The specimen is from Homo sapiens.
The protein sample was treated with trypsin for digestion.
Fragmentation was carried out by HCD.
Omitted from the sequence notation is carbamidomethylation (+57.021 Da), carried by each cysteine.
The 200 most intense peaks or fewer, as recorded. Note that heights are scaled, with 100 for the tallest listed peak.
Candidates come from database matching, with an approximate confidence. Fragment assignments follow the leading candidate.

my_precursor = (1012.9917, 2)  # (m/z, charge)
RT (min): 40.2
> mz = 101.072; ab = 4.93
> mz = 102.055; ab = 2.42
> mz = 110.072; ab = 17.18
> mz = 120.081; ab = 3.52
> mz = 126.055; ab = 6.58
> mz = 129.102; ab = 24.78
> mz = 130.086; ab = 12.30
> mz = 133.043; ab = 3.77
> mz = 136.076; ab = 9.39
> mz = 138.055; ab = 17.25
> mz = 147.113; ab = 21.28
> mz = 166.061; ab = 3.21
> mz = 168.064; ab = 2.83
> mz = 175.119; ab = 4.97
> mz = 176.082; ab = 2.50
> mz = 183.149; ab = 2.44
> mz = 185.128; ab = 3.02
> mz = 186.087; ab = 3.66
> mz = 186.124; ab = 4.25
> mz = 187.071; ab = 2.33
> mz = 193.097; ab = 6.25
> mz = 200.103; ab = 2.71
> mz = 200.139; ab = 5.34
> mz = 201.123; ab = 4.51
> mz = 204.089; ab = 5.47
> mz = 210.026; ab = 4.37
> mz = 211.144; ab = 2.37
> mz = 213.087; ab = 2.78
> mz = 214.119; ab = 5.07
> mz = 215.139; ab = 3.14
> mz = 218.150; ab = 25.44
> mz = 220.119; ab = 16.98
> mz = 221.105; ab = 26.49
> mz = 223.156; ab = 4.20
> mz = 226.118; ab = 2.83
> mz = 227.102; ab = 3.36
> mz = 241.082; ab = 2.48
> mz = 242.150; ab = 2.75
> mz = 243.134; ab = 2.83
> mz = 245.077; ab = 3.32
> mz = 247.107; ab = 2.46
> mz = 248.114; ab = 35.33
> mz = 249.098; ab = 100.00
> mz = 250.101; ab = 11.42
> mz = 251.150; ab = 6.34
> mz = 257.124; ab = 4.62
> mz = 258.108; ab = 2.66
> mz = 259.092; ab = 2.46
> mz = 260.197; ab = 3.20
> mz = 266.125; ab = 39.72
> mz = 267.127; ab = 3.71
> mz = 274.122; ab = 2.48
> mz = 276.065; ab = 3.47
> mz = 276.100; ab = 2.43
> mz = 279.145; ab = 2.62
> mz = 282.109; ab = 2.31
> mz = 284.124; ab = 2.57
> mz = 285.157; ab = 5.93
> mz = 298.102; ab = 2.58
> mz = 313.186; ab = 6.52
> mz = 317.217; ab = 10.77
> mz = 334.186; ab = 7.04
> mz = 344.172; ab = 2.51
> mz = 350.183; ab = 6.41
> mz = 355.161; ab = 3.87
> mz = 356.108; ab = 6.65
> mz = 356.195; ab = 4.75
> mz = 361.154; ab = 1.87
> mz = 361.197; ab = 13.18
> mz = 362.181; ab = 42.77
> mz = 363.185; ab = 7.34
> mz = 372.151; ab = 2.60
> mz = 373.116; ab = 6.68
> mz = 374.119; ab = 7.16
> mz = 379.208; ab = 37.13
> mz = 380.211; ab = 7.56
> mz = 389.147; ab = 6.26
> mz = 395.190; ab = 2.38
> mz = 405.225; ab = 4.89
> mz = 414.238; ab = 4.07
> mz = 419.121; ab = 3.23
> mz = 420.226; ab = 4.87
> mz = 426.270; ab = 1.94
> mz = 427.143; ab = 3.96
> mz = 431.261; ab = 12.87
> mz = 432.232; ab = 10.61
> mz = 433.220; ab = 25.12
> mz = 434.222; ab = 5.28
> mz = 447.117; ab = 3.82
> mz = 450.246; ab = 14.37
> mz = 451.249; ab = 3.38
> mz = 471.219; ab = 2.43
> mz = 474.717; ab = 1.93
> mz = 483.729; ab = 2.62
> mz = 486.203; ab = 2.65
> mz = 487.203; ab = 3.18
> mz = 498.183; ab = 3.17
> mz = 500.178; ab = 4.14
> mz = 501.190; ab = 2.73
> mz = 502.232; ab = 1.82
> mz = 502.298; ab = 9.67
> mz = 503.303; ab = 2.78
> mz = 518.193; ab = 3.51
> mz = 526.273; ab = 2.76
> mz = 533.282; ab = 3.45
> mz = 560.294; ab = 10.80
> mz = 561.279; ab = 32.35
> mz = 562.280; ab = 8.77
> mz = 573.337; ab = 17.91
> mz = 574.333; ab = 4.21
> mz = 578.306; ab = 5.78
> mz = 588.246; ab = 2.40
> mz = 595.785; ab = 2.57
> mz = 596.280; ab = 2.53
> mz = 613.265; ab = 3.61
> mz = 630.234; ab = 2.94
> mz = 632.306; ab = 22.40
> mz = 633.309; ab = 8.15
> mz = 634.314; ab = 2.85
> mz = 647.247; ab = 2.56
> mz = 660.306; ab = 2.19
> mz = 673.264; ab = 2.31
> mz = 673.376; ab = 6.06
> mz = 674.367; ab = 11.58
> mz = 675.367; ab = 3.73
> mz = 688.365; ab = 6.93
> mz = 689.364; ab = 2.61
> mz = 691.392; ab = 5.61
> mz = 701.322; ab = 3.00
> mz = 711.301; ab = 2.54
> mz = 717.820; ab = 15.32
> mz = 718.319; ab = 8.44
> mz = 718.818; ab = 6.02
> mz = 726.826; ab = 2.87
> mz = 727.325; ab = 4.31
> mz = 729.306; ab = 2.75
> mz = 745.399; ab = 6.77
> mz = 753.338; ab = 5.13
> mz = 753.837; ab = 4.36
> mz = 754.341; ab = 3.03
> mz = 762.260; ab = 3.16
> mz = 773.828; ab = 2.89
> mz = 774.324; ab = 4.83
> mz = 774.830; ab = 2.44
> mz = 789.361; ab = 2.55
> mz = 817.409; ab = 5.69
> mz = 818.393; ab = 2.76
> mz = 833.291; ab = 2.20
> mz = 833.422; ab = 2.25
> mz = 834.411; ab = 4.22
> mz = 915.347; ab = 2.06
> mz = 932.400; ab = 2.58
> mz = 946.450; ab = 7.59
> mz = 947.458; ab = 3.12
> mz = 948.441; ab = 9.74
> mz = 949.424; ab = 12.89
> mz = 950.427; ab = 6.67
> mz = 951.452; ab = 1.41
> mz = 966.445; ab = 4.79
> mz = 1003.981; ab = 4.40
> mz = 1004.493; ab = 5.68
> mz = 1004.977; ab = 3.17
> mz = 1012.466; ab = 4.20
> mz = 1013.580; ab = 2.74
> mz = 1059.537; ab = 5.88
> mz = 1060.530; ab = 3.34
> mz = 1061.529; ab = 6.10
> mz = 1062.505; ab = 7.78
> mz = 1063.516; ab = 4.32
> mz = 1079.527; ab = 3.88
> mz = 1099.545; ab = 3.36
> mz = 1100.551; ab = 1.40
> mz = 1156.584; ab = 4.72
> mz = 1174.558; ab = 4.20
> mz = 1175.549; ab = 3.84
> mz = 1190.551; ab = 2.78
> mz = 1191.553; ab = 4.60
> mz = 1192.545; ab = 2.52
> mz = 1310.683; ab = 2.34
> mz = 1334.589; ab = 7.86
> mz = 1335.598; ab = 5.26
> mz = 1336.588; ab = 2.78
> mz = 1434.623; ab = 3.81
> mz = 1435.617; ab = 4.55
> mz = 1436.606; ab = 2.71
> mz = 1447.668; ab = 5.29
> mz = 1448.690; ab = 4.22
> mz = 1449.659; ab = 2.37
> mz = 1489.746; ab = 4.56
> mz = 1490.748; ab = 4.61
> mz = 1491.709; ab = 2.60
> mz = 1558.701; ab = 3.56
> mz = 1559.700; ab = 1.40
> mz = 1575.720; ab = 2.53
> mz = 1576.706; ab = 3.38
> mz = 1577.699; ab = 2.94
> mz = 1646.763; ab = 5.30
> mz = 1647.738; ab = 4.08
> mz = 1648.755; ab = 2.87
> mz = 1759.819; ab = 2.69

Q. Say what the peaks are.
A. 147.113 y1 +K, 218.150 y2 +A, 317.217 y3 +V, 431.261 y4 +N, 502.298 y5 +A, 573.337 y6 +A, 688.365 y7 +D, 817.409 y8 +E, 946.450 y9 +E, 1059.537 y10 +I, 1174.558 y11 +D, 1334.589 y12 +C, 1447.668 y13 +L, 1575.720 y14 +Q, 1646.763 y15 +A, 266.125 b2 +QH, 379.208 b3 +L, 450.246 b4 +A, 578.306 b5 +Q, 691.392 b6 +L, 966.445 b8 +CD, 1079.527 b9 +I, 726.826 b12++ +EED, 129.102 y1-H2O, 130.086 y1-NH3, 200.139 y2-H2O, 201.123 y2-NH3, 414.238 y4-NH3, 1558.701 y14-NH3, 248.114 b2-H2O, 249.098 b2-NH3, 361.197 b3-H2O, 362.181 b3-NH3, 432.232 b4-H2O, 433.220 b4-NH3, 560.294 b5-H2O, 561.279 b5-NH3, 673.376 b6-H2O, 674.367 b6-NH3, 948.441 b8-H2O, 949.424 b8-NH3, 1061.529 b9-H2O, 1062.505 b9-NH3, 1190.551 b10-H2O, 1191.553 b10-NH3, 595.785 b10-H2O++, 660.306 b11-H2O++, 1434.623 b12-H2O, 1435.617 b12-NH3, 717.820 b12-H2O++, 753.338 b13-H2O++, 1576.706 b14-H2O, 101.072 a1, 1003.981 parent-H2O++, 185.128 internal LA, 186.087 internal AN, 186.124 internal NV-CO, 187.071 internal DA, 200.103 internal AQ, 214.119 internal NV, 215.139 internal IE-CO, 223.156 internal HL-CO, 241.082 internal EE-H2O, 242.150 internal QL, 243.134 internal IE, 245.077 internal ED, 251.150 internal HL, 257.124 internal AAN, 258.108 internal DAA, 259.092 internal EE, 274.122 internal LC, 276.065 internal CD, 285.157 internal ANV, 313.186 internal LAQ, 356.108 internal EED-H2O, 356.195 internal AANV, 372.151 internal DAAN, 374.119 internal EED, 389.147 internal LCD, 426.270 internal LAQL, 487.203 internal DIEE, 502.232 internal LCDI, 518.193 internal CDIE, 102.055 immonium E, 110.072 immonium H, 133.043 immonium C(cam), 250.101 b2-NH3 isotope, 267.127 b2 isotope, 363.185 b3-NH3 isotope, 380.211 b3 isotope, 434.222 b4-NH3 isotope, 451.249 b4 isotope, 503.303 y5 isotope, 562.280 b5-NH3 isotope, 675.367 b6-NH3 isotope, 689.364 y7 isotope, 718.319 b12-H2O++ isotope, 718.818 b12-H2O++ 2nd isotope, 727.325 b12++ isotope, 753.837 b13-H2O++ isotope, 754.341 b13-H2O++ 2nd isotope, 947.458 y9 isotope, 950.427 b8-NH3 isotope, 1063.516 b9-NH3 isotope, 1335.598 y12 isotope, 1559.700 y14-NH3 isotope, 1577.699 b14-H2O isotope

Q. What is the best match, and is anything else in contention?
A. QHLAQLCDIEEDAANVAK
Reliability: 0.99

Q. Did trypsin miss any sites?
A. There are none.

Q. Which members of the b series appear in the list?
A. b2, b3, b4, b5, b6, b8, b9 and b12.

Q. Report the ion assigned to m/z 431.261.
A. The peak at m/z 431.261 comes from y4, that is, the last 4 residues (NVAK), charge 1+.

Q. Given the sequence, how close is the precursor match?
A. The computed m/z is 1012.9889; the error is therefore +2.7 ppm.